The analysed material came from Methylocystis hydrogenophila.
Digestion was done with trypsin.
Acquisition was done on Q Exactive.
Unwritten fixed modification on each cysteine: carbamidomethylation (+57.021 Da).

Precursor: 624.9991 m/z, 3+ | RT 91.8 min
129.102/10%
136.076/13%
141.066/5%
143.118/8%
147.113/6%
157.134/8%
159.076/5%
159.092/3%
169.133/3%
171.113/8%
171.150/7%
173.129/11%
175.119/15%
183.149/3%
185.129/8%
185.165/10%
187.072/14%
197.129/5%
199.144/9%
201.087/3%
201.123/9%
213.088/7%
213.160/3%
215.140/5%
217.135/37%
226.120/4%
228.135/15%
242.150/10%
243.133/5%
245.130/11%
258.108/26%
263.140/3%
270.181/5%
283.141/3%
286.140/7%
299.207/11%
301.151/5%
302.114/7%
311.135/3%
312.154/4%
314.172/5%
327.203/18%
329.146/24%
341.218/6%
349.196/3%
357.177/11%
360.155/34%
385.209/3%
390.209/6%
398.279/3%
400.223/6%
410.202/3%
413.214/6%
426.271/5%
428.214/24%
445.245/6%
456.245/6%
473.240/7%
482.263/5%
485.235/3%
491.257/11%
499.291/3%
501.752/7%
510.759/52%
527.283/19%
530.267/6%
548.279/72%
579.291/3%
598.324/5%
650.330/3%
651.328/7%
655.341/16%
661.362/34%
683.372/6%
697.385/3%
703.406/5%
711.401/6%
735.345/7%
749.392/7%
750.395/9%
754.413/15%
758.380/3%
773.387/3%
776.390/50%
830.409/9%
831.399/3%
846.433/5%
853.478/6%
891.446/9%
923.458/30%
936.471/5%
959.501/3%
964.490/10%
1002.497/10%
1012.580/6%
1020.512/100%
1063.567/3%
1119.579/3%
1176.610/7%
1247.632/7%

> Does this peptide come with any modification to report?
The answer is no.

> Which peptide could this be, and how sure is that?
ADAAVVVAGVPFDIGTTNR (prob. 99%)

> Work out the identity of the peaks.
- y1, 175.119
- y3, 390.209
- y4, 491.257
- y5, 548.279
- y6, 661.362
- y7, 776.390
- y8, 923.458
- y9, 1020.512
- y9²⁺, 510.759
- y10, 1119.579
- y11, 1176.610
- y12, 1247.632
- b2, 187.072
- b3, 258.108
- b4, 329.146
- b5, 428.214
- b6, 527.283
- b8, 697.385
- b9, 754.413
- b10, 853.478
- y5-H2O, 530.267
- y7-H2O, 758.380
- y9-H2O, 1002.497
- y9-H2O²⁺, 501.752
- b4-H2O, 311.135
- b5-H2O, 410.202
- a2, 159.076
- a4, 301.151
- a6, 499.291
- internal AV-CO, 143.118
- internal VP-CO, 169.133
- internal AV, 171.113
- internal VV-CO, 171.150
- internal VP, 197.129
- internal VV, 199.144
- internal PF-CO, 217.135
- internal VAG, 228.135
- internal AAV, 242.150
- internal PF, 245.130
- internal AVV, 270.181
- internal DIG, 286.140
- internal VVAG, 327.203
- internal AAVV, 341.218
- internal DAAV, 357.177
- internal PFD, 360.155
- internal PFDI, 473.240

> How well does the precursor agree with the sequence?
The m/z should be 624.9987 in theory, so the error is +0.7 ppm.